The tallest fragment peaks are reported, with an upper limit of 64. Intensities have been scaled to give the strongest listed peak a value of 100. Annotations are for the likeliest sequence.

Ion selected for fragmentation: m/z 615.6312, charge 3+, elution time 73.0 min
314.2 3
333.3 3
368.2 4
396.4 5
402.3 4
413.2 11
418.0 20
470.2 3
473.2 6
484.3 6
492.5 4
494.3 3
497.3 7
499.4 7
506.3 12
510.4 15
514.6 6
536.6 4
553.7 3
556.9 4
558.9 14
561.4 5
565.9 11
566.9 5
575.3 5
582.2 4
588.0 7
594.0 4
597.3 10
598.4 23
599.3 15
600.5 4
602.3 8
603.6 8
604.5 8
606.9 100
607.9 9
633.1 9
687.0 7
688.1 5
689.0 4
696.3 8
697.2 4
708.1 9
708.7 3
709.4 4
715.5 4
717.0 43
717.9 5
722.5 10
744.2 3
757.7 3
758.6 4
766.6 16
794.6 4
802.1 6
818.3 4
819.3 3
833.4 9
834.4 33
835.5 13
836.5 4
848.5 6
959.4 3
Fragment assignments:
314.2 b4+
413.2 b5+
418.0 y7++
470.2 b6+
499.4 y8++
506.3 b10++
606.9 y10++
633.1 b7+
717.0 y12++
766.6 y13++
834.4 y7+
835.5 y7+ isotope
848.5 b9+
Rank 1: GANAVGYTNYPDNVVYK
Match probability: 0.90
PTMs: none
Formula: C83H121N21O27
Matched intensity: 46%
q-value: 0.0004
Measured neutral mass: 1843.872 Da

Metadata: The sample is from Magallana gigas. The sample: material: gill mitochondria; extract: phosphoprotein-enriched mitochondrial proteins. The peptides come from proteins digested with trypsin. Fragmentation type: CID. Low-resolution MS/MS; allow 0.5 m/z on fragment masses.